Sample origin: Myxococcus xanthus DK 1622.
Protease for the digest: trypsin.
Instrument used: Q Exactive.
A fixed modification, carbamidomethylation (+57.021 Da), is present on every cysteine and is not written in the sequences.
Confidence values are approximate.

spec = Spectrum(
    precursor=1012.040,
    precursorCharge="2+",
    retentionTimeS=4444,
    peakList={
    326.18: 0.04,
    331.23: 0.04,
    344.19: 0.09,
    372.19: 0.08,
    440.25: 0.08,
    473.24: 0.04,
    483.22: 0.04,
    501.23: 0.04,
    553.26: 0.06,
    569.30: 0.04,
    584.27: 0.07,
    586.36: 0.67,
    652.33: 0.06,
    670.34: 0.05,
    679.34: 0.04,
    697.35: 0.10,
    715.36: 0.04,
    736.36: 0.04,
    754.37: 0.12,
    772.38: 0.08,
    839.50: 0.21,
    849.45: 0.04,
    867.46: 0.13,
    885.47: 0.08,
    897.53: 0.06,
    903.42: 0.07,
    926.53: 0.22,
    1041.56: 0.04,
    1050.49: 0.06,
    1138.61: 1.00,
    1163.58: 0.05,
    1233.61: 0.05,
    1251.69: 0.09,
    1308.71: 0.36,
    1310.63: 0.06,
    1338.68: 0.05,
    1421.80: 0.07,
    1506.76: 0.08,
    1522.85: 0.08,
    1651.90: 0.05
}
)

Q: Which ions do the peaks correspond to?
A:
331.23 y3
344.19 a5
372.19 b5
440.25 internal-PSALA
473.24 a6
483.22 b6-H2O
501.23 b6
553.26 internal-PDSPGV
584.27 b7-H2O
586.36 y6
697.35 b8-H2O
715.36 b8
754.37 b9-H2O
772.38 b9
839.50 y9
867.46 b10-H2O
885.47 b10
926.53 y10
1041.56 y11
1138.61 y12
1251.69 y13
1308.71 y14
1421.80 y15
1522.85 y16
1651.90 y17

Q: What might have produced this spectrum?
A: AGSGVETLGLPDSPGVPSALAK - confident, 99%
Probable co-eluting peptide: GSGEGEPVFLFGGTEPEASR [z=2] - y9 903.42, y10 1050.49, y12 1310.63, y14 1506.76